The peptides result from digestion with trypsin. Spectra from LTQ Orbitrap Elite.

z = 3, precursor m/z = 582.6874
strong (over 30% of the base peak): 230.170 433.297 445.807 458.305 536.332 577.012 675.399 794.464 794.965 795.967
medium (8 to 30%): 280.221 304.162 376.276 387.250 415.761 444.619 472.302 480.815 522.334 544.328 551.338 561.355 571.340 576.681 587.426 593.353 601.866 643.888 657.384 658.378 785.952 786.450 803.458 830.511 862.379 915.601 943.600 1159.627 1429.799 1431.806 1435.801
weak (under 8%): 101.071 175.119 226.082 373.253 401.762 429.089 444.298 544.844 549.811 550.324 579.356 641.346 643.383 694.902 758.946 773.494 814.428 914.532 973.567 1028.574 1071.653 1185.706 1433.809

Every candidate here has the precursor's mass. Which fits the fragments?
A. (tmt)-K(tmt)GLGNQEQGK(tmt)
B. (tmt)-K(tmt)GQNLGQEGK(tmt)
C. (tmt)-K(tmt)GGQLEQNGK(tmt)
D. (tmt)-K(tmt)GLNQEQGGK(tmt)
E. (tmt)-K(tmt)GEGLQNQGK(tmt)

(tmt)-K(tmt)GEGLQNQGK(tmt), option E. Matched b and y ions: 8 for A, 5 for B, 8 for C, 5 for D and 19 for E.

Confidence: very strong
Marked peaks: 577.012 p-NH3+++, 433.297 y2, 230.170 intact tag, 536.332 b6++, 675.399 y4, 472.302 b5++, 415.761 b4++, 561.355 y3, 593.353 b7++, 387.250 b3++, 376.276 y1, 803.458 y5, 915.601 a5, 544.328 y3-NH3, 943.600 b5, 576.681 p-H2O+++, 657.384 b8++, 830.511 b4, 658.378 y4-NH3, 1159.627 y9, 587.426 b1, 1071.653 b6, 973.567 y7, 101.071 imm(Q), 773.494 b3, 1185.706 b7